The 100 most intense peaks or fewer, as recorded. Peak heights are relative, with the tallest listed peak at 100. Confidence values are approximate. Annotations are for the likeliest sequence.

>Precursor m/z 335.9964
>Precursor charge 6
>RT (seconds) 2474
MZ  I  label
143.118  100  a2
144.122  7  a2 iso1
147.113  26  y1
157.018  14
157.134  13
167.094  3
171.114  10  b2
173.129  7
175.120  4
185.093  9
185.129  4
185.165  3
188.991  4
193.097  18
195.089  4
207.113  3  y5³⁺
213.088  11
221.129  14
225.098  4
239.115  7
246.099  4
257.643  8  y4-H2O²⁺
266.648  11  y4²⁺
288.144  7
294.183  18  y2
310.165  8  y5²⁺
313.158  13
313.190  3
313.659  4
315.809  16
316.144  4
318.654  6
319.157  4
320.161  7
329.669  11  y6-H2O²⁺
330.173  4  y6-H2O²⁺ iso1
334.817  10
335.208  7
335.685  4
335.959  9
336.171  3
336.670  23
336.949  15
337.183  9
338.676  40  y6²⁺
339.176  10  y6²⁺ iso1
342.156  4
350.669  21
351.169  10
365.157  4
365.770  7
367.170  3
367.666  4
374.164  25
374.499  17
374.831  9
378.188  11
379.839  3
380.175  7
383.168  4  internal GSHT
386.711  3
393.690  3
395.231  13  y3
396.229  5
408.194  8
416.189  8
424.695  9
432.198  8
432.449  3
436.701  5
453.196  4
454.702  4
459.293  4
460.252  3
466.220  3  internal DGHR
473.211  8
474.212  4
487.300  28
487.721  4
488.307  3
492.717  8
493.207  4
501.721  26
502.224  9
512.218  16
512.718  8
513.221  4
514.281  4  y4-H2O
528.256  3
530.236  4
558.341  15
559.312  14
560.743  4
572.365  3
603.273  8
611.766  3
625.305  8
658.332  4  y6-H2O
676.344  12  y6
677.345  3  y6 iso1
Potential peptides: {"GIPDGHRHMNGYGSHTFK": "high, 90%"}
Formula: C87H127N29O25S | Calculated mass: 2009.9279 Da | Mass error: +3.4 ppm | Explained intensity: 32% | Bonds covered: 7 of 17 | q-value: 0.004 | Measured neutral mass: 2009.935 Da | Residues whose order the peaks leave open: G1-I2, P3-Y12

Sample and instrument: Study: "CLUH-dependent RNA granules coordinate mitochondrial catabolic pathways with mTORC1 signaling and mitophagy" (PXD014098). The sample comes from Mus musculus. Cleavage enzyme: trypsin. Mass spectrometer Q Exactive, fragmentation HCD.